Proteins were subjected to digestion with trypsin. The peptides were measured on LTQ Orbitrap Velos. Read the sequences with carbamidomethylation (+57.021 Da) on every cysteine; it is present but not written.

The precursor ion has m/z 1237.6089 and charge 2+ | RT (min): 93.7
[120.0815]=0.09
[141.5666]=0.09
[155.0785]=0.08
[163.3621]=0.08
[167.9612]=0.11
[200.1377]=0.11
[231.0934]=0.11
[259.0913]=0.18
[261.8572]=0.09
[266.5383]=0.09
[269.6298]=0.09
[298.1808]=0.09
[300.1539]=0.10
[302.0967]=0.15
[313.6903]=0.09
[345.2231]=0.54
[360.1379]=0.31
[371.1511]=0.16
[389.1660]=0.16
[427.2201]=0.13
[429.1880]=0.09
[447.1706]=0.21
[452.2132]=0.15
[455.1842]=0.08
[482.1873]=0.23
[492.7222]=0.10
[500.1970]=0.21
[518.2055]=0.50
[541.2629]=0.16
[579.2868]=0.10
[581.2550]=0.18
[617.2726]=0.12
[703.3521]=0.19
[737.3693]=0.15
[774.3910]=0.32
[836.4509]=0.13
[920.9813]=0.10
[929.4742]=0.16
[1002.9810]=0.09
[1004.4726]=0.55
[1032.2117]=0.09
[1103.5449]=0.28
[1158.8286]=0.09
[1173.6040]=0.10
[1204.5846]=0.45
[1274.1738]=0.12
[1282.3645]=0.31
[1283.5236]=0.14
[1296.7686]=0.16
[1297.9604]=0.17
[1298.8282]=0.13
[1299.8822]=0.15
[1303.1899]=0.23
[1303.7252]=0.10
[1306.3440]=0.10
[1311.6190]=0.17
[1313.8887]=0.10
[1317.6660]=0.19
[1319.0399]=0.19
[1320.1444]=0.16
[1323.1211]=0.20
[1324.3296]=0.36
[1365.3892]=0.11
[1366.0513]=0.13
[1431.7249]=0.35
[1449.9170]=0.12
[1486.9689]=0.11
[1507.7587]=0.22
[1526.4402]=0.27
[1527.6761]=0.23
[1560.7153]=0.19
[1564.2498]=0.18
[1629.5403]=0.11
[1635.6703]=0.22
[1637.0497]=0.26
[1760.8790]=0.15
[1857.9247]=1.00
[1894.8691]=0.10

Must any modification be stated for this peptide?
No, none to report.

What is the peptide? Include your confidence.
ASTEEVPSLENLTVTEAGWDGLR (0.99)

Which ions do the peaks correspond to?
m/z 1857.9247: y17
m/z 1004.4726: y9
m/z 345.2231: y3
m/z 518.2055: b5
m/z 1204.5846: y11
m/z 1431.7249: y13
m/z 774.3910: y7
m/z 360.1379: int. TEE
m/z 1103.5449: y10
m/z 447.1706: int. STEE
m/z 500.1970: b5-H2O
m/z 1317.6660: y12
m/z 703.3521: y6
m/z 541.2629: int. PSLEN
m/z 371.1511: b4-H2O
m/z 389.1660: b4
m/z 929.4742: y17^2
m/z 1760.8790: y16
m/z 427.2201: int. PSLE
m/z 617.2726: b6